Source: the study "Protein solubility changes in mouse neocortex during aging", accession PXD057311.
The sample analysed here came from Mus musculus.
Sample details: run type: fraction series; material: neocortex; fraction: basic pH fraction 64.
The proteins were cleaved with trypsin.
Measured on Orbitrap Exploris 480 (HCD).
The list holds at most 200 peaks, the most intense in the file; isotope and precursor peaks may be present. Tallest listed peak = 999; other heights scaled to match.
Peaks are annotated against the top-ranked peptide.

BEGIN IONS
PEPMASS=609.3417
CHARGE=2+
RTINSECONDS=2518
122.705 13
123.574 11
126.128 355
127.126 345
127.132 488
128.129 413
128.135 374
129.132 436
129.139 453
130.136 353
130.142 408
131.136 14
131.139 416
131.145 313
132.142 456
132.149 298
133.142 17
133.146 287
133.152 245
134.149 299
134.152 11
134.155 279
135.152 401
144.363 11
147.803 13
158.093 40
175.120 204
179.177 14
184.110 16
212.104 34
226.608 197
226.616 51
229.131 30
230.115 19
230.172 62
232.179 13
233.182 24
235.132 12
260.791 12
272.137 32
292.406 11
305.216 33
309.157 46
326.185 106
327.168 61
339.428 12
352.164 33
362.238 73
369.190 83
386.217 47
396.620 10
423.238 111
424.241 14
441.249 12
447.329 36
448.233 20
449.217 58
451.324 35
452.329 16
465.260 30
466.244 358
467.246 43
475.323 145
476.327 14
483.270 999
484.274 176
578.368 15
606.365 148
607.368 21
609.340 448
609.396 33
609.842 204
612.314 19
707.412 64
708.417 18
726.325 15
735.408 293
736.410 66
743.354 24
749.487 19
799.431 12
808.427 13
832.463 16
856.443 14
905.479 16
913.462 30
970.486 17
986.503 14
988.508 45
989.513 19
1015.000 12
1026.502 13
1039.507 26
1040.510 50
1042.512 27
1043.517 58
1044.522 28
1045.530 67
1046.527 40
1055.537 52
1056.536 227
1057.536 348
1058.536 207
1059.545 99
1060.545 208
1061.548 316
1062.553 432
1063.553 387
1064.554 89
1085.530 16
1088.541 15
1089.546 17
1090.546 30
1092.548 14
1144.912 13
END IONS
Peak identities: y1 +R 175.120, y3 +PN 386.217, y4 +P 483.270, y5 +E 612.314, y6 +M 743.354, y7 +I 856.443, b1 +(tmtpro)-G 362.238, b2 +I 475.323, b3 +M 606.365, b4 +E 735.408, b5 +P 832.463, y1-NH3 158.093, y2-NH3 272.137, y3-NH3 369.190, y4-H2O 465.260, y4-NH3 466.244, y6-NH3 726.325, a2 447.329, a3 578.368, a4 707.412, precursor++ 609.340, internal-PN-CO 184.110, internal-PN 212.104, internal-PPN 309.157, intact tag 305.216, reporter 126.128, reporter 127.126, reporter 127.132, reporter 128.129, reporter 128.135, reporter 129.132, reporter 129.139, reporter 130.136, reporter 130.142, reporter 131.136, reporter 131.139, reporter 131.145, reporter 132.142, reporter 132.149, reporter 133.142, reporter 133.146, reporter 133.152, reporter 134.149, reporter 134.152, reporter 134.155, reporter 135.152, y4-NH3 13C 467.246, b2 13C 476.327, y4 13C 484.274, b3 13C 607.368, precursor++ 13C 609.842, a4 13C 708.417, b4 13C 736.410
ID: (tmtpro)-GIMEPPNR
Conf.: confident
Calculated monoisotopic mass: 1216.6559 Da | Mass error: +10.6 ppm | Backbone bonds with an ion: 6 of 7 | Source protein: Capping protein inhibiting regulator of actin like (Cracdl, E9Q3M9) | Position in protein: 644-651 | Neutral mass: 1216.669 Da